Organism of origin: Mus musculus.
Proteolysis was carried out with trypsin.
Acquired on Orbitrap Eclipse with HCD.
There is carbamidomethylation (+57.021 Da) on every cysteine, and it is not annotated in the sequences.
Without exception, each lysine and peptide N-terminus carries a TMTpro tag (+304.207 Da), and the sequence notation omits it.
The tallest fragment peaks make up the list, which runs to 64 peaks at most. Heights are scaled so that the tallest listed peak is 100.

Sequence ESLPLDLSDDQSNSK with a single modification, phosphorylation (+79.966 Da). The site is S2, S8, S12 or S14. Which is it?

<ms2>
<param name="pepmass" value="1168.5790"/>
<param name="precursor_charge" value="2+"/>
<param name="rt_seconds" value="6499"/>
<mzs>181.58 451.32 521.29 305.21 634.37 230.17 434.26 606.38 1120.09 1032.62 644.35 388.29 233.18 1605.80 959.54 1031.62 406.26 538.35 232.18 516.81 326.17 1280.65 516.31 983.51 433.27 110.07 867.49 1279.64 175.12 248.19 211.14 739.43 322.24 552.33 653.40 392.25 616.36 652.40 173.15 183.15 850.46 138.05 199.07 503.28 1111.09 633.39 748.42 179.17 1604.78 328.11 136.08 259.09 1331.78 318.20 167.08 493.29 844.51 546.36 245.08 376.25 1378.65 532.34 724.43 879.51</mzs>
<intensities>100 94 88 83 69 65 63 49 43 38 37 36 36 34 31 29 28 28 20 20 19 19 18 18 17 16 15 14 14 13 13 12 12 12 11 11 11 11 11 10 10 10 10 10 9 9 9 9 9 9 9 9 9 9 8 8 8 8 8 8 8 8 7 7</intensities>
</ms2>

What is seen for y4 at 739.43 and y5 at 867.49 fits S8 and does not fit S12. Evidence: b2 at 521.29, b5 at 844.51 and b6 at 959.54. Fits S8. Does not fit S2. y2 at 538.35, y4 at 739.43 and y5 at 867.49 will fit S8 but will not fit S14. So it is S8: ESLPLDLS(ph)DDQSNSK.

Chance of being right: 99%
Fragment matches: 305.21 intact tag | 326.17 int. PLD | 406.26 a1 | 434.26 b1 | 451.32 y1 | 493.29 a2 | 503.28 b2-H2O | 521.29 b2 | 538.35 y2 | 606.38 a3 | 616.36 b3-H2O | 634.37 b3 | 652.40 y3 | 739.43 y4 | 844.51 b5 | 850.46 y5-NH3 | 867.49 y5 | 959.54 b6 | 1279.64 y9-H3PO4 | 1280.65 y9-H3PO4 isotope